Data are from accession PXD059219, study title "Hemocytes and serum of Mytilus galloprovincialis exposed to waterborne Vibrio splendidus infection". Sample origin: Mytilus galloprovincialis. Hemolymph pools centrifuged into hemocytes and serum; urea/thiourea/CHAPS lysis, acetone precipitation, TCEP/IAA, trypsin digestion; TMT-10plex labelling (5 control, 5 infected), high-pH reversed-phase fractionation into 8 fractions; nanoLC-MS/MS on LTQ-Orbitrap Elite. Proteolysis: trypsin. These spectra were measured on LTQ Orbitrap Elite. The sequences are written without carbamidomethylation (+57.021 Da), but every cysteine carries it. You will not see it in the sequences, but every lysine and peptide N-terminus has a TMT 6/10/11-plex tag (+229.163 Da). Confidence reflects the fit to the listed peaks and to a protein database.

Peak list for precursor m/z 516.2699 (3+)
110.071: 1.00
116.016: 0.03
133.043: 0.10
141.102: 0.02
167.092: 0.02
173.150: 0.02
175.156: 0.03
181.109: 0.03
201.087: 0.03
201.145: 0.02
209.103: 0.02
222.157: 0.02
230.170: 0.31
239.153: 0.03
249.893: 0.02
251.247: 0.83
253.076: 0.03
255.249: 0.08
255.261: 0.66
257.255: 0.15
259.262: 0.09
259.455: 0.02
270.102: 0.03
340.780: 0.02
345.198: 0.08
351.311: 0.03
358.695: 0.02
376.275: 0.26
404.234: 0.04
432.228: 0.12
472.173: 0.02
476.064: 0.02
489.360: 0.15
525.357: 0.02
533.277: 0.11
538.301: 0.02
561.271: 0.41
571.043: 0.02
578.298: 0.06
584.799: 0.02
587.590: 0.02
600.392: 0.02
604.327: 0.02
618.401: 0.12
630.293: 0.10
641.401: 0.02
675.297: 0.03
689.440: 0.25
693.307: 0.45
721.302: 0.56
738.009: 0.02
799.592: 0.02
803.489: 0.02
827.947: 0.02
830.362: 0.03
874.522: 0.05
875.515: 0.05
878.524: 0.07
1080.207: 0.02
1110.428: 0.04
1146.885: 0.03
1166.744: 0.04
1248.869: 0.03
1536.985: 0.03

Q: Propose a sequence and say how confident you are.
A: DSECHAELK
Conf.: 99%

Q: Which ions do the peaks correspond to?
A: 110.071 imm. H, 133.043 imm. C(cam), 181.109 internal HA-CO, 201.087 internal AE, 209.103 internal HA, 230.170 tag ion, 345.198 b1, 376.275 y1, 404.234 a2, 432.228 b2, 489.360 y2, 533.277 a3, 561.271 b3, 600.392 y3-H2O, 618.401 y3, 689.440 y4, 693.307 a4, 721.302 b4